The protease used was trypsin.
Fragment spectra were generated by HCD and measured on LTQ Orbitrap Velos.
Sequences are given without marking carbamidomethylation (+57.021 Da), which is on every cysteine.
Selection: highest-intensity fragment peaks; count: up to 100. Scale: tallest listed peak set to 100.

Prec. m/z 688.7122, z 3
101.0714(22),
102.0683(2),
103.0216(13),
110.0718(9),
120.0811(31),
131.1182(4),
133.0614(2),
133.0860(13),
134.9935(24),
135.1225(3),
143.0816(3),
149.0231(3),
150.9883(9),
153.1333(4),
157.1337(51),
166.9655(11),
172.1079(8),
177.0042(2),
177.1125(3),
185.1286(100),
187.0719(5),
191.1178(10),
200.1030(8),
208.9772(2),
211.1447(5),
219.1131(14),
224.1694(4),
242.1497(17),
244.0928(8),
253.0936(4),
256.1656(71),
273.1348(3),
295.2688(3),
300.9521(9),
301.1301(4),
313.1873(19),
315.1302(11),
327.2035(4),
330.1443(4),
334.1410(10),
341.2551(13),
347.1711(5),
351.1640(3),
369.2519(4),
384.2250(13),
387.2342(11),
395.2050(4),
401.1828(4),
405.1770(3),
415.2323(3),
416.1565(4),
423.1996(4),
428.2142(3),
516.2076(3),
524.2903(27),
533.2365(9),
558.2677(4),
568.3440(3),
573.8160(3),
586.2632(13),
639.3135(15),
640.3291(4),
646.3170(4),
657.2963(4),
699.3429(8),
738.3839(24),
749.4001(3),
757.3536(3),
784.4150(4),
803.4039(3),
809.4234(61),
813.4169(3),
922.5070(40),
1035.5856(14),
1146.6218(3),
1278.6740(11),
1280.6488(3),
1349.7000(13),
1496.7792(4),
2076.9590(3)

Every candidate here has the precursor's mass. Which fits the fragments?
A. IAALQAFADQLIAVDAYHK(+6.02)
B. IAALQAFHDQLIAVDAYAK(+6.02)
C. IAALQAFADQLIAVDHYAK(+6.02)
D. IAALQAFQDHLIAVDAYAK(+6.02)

C: IAALQAFADQLIAVDHYAK(+6.02).

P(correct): 99%
Fragment assignments:
b2: 185.1286
b3: 256.1656
y7: 809.4234
a2: 157.1337
y8: 922.5070
Imm-F: 120.0811
y4: 524.2903
y6: 738.3839
Imm-Q: 101.0714
ALQ internal: 313.1873
LQ internal: 242.1497
y5: 639.3135
y9: 1035.5856
AF internal: 219.1131
AALQ internal: 384.2250
a4: 341.2551
y12: 1349.7000
ADQ internal: 315.1302
y11: 1278.6740
y3: 387.2342
AF-28 internal: 191.1178
FAD internal: 334.1410
Imm-H: 110.0718
DQ internal: 244.0928
QA internal: 200.1030
QA-28 internal: 172.1079
AD internal: 187.0719
QAF internal: 347.1711
HY internal: 301.1301
AVDH internal: 423.1996
DH internal: 253.0936
DHY internal: 416.1565
b4: 369.2519
y1: 153.1333
y2: 224.1694
y13: 1496.7792
y14^2: 784.4150
AA internal: 143.0816
y1-18: 135.1225
y10-17: 1146.6218
b6: 568.3440
ADQL internal: 428.2142
HY-28 internal: 273.1348
y10-17^2: 573.8160
AFAD internal: 405.1770